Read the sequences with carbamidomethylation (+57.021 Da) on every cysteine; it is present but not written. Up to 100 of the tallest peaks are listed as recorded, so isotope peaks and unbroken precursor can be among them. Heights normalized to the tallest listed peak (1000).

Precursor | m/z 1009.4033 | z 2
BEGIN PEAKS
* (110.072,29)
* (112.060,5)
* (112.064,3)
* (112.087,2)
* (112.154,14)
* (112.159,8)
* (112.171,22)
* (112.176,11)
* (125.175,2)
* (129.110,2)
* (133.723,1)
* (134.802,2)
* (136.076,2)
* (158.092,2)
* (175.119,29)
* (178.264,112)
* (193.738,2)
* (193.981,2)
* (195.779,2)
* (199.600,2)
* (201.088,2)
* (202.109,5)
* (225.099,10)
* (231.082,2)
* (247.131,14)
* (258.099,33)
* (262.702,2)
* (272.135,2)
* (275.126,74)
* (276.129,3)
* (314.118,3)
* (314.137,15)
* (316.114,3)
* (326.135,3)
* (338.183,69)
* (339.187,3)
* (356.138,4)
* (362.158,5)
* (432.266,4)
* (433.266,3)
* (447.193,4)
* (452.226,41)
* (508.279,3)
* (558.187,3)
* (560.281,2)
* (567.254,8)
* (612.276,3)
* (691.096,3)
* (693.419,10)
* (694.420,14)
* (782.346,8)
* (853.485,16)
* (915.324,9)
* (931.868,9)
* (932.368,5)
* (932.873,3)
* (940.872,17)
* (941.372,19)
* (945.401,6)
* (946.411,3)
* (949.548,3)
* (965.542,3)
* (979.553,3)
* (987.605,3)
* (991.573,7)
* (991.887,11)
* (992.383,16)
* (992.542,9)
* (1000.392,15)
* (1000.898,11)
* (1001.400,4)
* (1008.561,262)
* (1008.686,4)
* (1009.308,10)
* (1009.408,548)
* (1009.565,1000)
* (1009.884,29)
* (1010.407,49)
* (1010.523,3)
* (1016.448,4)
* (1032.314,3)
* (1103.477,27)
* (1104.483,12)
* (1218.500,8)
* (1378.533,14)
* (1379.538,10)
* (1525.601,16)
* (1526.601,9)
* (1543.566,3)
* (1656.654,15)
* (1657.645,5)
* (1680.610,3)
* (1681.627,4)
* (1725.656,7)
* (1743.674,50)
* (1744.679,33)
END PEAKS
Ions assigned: y1 175.119, y2 338.183, y7 782.346, y8 945.401, y9 1016.448, y10 1103.477, y11 1218.500, y12 1378.533, y13 1525.601, y14 1656.654, y15 1743.674, y16(2+) 940.872, b2 275.126, b3 362.158, b7 915.324, b15 1680.610, y1-17 158.092, y15-18 1725.656, y16-18(2+) 931.868, a2 247.131, prec-18(2+) 1000.392, prec(2+) 1009.408, internal-HS 225.099, internal-HSM 356.138, Imm-H 110.072, Imm-R-17 112.087, Imm-Y 136.076, b2 13C 276.129, y2 13C 339.187, y16-18(2+) 13C 932.368, y16-18(2+) 13C2 932.873, y16(2+) 13C 941.372, y8 13C 946.411, prec-18(2+) 13C 1000.898, prec-18(2+) 13C2 1001.400, y10 13C 1104.483, y12 13C 1379.538, y13 13C 1526.601, y14 13C 1657.645, b15 13C 1681.627, y15 13C 1744.679
Call: HHSMFCDSAYANSGDYR
Conf.: 99%
Modified residues: only the fixed ones
Molecular formula: C84H116N26O29S2
Calculated mass: 2016.7843 Da
Intensity explained: 38%
Precursor neutral mass: 2016.792 Da
Order not shown by the fragments: A11-D15

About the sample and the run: This sample is of Rhizobium etli CFN 42 origin. Recorded for this sample: strain: CFN42; material: free-living cells; setting: free-living culture; time: 6 h growth; medium: minimal medium with ammonium chloride and succinate. Peptides were generated by digestion with trypsin. Mass spectrometer LTQ, fragmentation HCD.